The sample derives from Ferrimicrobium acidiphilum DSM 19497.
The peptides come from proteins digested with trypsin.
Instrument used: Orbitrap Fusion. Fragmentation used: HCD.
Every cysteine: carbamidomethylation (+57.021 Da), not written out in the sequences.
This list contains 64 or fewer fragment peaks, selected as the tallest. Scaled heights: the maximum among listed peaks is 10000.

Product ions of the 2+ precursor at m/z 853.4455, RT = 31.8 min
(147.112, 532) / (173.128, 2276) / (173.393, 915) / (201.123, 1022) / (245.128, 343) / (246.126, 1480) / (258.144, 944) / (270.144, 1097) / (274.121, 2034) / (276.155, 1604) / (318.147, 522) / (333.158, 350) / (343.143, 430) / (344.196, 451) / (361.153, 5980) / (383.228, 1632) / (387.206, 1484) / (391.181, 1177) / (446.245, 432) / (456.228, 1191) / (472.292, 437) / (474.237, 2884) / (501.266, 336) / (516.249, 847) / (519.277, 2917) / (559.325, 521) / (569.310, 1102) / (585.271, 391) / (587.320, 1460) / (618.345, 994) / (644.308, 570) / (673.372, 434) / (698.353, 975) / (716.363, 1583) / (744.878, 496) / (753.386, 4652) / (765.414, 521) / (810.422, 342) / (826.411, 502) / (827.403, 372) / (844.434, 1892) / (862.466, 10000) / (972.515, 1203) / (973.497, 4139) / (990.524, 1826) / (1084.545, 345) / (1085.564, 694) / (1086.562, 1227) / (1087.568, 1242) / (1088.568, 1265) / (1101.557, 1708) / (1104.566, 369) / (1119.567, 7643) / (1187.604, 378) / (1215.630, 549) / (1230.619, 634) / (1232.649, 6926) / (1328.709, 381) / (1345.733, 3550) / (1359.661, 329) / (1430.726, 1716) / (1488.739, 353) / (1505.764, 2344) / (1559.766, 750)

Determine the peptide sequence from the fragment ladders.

Precursor at m/z 853.4455 and 2+, hence neutral mass 1704.876 Da.

Reading the y ions from the C-terminus, with water plus a proton (19.018) as the start:
y1 147.112: +128.094 = K
y2 276.155: +129.043 = E
y3 391.181: +115.026 = D
y4 519.277: +128.096 = K
y5 618.345: +99.068 = V
y6 765.414: +147.069 = F
y7 862.466: +97.052 = P
y8 990.524: +128.058 = Q
y9 1119.567: +129.043 = E
y10 1232.649: +113.082 = L/I
y11 1345.733: +113.084 = L/I
y12 1505.764: +160.031 = C(+57.02)
Interval from the last y ion to the full peptide (MH+): 200.12 = possibly L/I + S, or T + V (order not shown)

From the N-terminus, the b series, with one proton (1.007) as its origin:
b2 201.123: +200.116 = possibly L/I + S, or T + V (order not shown)
b3 361.153: +160.030 = C(+57.02)
b4 474.237: +113.084 = L/I
b5 587.320: +113.083 = L/I
b6 716.363: +129.043 = E
b? 1187.604: +471.241 = a stretch that the mass alone does not identify
b? 1430.726: +243.122 = possibly D + K, or R + S (order not shown)
b? 1559.766: +129.040 = E
Step from the final b ion to the whole peptide (MH+ - H2O): 128.11 = K

Combined: [200.116]CLLEQPFVKDEK. These steps give only the mass of each gap. Mass does not tell L from I, so L stands for either.

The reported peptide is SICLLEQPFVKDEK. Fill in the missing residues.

200.116 Da is SI, whose residues add up to 200.116.
Whole peptide: calculated 1704.876 Da, measured 1704.876.

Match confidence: 99%
Peak annotations: y1 at 147.112, a2 at 173.128, b2 at 201.123, int. PF at 245.128, int. IC-CO at 246.126, y2-H2O at 258.144, int. IC at 274.121, y2 at 276.155, a3 at 333.158, b3-H2O at 343.143, int. PFV at 344.196, b3 at 361.153, int. ICL at 387.206, y3 at 391.181, a4 at 446.245, b4-H2O at 456.228, int. PFVK at 472.292, b4 at 474.237, y4-H2O at 501.266, int. CLLE at 516.249, y4 at 519.277, a5 at 559.325, b5-H2O at 569.310, b5 at 587.320, y5 at 618.345, y11²⁺ at 673.372, b6-H2O at 698.353, b6 at 716.363, y12-NH3²⁺ at 744.878, y12²⁺ at 753.386, y6 at 765.414, b7-H2O at 826.411, b7-NH3 at 827.403, y7 at 862.466, y8-H2O at 972.515, y8-NH3 at 973.497, y8 at 990.524, y9-H2O at 1101.557, y9 at 1119.567, b10 at 1187.604, y10-NH3 at 1215.630, y10 at 1232.649, y11-NH3 at 1328.709, y11 at 1345.733, b12 at 1430.726, y12-NH3 at 1488.739, y12 at 1505.764, b13 at 1559.766